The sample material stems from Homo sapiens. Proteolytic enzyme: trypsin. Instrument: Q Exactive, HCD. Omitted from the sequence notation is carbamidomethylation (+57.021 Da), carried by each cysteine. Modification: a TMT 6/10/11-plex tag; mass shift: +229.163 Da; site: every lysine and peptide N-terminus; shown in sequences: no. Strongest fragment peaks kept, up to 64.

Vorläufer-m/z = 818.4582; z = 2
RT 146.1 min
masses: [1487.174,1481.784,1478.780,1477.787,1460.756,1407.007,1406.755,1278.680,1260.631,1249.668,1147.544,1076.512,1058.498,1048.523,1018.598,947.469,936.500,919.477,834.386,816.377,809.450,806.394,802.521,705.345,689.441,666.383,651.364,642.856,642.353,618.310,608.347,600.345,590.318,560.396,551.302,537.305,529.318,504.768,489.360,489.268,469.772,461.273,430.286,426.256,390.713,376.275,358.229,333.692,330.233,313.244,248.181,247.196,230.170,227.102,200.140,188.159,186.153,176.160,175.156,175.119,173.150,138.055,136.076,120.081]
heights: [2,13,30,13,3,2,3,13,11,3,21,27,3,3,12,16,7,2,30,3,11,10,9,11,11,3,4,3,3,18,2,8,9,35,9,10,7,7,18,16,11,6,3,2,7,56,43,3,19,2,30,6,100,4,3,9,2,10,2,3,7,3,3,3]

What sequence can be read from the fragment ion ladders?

From precursor m/z 818.4582 and charge 2+, the neutral mass comes to 1634.902 Da.

Starting from water plus a proton (19.018), the y series reads from the C-terminus:
y1 376.275: +357.257 = K(+229.16)
y2 489.360: +113.085 = L/I
y3 560.396: +71.036 = A
y4 689.441: +129.045 = E
y5 802.521: +113.080 = L/I
y7 1018.598: +216.077 = a gap that could be D + T, or E + S
y9 1278.680: +260.082 = a gap that could be E + M
How far from the last y ion to MH+? 357.23 = Q with the terminal +229.16

b series read N-terminus first; origin at a proton (1.007):
b1 358.229: +357.222 = Q with the terminal +229.16
b2 489.268: +131.039 = M
b3 618.310: +129.042 = E
b4 705.345: +87.035 = S
b5 834.386: +129.041 = E
b6 947.469: +113.083 = L/I
b7 1076.512: +129.043 = E
b8 1147.544: +71.032 = A
b9 1260.631: +113.087 = L/I
Interval from the last b ion to the full peptide (MH+ less H2O): 357.27 = K(+229.16)

The peptide in the match is QMESELEALK, at 1634.896 Da by calculation. The steps do not tell L from I, so the letters chosen there are not shown by the ladders.

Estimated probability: 99%
Annotated peaks: {"y1 +K": 376.275, "y2 +L": 489.360, "y3 +A": 560.396, "y4 +E": 689.441, "y5 +L": 802.521, "y7 +SE": 1018.598, "y9 +ME": 1278.680, "b1 +Q": 358.229, "b2 +M": 489.268, "b3 +E": 618.310, "b4 +S": 705.345, "b5 +E": 834.386, "b6 +L": 947.469, "b7 +E": 1076.512, "b8 +A": 1147.544, "b9 +L": 1260.631, "b5-H2O": 816.377, "b7-H2O": 1058.498, "a1": 330.233, "a2": 461.273, "a3": 590.318, "a5": 806.394, "a6": 919.477, "a7": 1048.523, "p-H2O++": 809.450, "tag ion": 230.170}